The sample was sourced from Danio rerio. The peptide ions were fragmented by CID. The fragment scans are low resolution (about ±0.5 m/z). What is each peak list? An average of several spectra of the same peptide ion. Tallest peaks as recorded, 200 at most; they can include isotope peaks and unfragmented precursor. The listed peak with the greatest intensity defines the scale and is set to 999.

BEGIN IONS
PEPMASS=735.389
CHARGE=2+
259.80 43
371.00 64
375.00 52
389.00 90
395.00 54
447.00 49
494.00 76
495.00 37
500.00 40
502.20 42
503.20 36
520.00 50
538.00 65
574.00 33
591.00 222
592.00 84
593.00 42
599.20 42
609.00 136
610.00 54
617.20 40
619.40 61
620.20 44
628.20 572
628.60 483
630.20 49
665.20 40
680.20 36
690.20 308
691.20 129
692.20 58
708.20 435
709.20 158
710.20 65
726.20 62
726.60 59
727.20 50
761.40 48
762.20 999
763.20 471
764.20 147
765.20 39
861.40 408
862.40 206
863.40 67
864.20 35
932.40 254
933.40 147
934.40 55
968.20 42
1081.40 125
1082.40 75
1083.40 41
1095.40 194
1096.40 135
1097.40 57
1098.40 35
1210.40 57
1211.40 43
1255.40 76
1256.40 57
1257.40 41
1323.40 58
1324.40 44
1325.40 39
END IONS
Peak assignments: y6 = 762.20 | y10^2 = 628.20 | y6 isotope = 763.20 | b6 = 708.20 | y7 = 861.40 | b6-18 = 690.20 | y8 = 932.40 | b5-18 = 591.00 | y7 isotope = 862.40 | y9 = 1095.40 | b6 isotope = 709.20 | y8 isotope = 933.40 | b5 = 609.00 | y9 isotope = 1096.40 | b6-18 isotope = 691.20 | b9 = 1081.40 | y3 = 389.00 | b5-18 isotope = 592.00 | y10 = 1255.40 | b9 isotope = 1082.40 | b4 = 538.00 | y3-18 = 371.00 | precursor-18^2 = 726.20 | b11 = 1323.40 | b10 = 1210.40 | y10 isotope = 1256.40 | b5 isotope = 610.00 | b3 = 375.00 | b4-18 = 520.00 | b11 isotope = 1324.40 | b10 isotope = 1211.40 | y4 = 502.20 | b8 = 968.20 | y5 = 665.20 | a6 = 680.20
Putative IDs:
1. TLC[+57.0215]YAVPYIEIK (99%)